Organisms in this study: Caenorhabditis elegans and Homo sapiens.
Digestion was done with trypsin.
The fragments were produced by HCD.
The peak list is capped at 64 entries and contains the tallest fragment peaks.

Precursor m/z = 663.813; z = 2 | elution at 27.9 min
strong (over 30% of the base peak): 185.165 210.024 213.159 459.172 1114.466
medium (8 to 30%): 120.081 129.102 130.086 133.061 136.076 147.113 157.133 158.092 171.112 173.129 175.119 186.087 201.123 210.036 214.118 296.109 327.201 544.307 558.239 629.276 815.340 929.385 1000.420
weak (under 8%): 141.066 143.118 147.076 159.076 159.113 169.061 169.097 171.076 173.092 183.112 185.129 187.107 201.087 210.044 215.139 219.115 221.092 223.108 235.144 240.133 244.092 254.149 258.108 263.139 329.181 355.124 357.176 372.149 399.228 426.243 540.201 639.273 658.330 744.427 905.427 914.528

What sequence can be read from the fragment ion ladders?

Precursor (2+) at m/z 663.813: neutral mass 1325.611 Da.

y series, reading in from the C-terminus, initial value water plus a proton (19.018):
y1 147.113: +128.095 = K
y2 296.109: +148.996 = C(+45.99)
y3 459.172: +163.063 = Y
y4 558.239: +99.067 = V
y5 629.276: +71.037 = A
y? 815.340: +186.064 = a gap, perhaps W, or A + D, or E + G
y? 929.385: +114.045 = N
y? 1000.420: +71.035 = A
y? 1114.466: +114.046 = N
Step from the final y ion to the whole peptide (MH+): 212.15 = a gap, perhaps L/I + V

The b-ion series, read from the N-terminus, with a start of 1.007 (one proton):
b2 213.159: +212.152 = a gap, perhaps L/I + V
b3 327.201: +114.042 = N

That gives {212.152}NAN{186.064}AVYC[+45.9877]K; these steps do not settle the rest.

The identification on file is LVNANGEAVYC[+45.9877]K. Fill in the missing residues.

Gap 212.152 -> LV (212.152)
Gap 186.064 -> GE (186.064)
Whole peptide: calculated 1325.611 Da, measured 1325.611.

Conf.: 99%
Marked peaks:
185.165 a2
459.172 y3
213.159 b2
1114.466 y10
136.076 immonium Y
129.102 y1-H2O
147.113 y1
327.201 b3
929.385 y8
815.340 y7
130.086 y1-NH3
629.276 y5
1000.420 y9
296.109 y2
186.087 internal-NA
158.092 internal-NA-CO
558.239 y4
214.118 internal-VN
171.112 internal-AV
143.118 internal-AV-CO
235.144 internal-VY-CO
372.149 internal-ANGE
263.139 internal-VY
201.087 internal-EA
173.092 internal-EA-CO
357.176 internal-GEAV
258.108 internal-GEA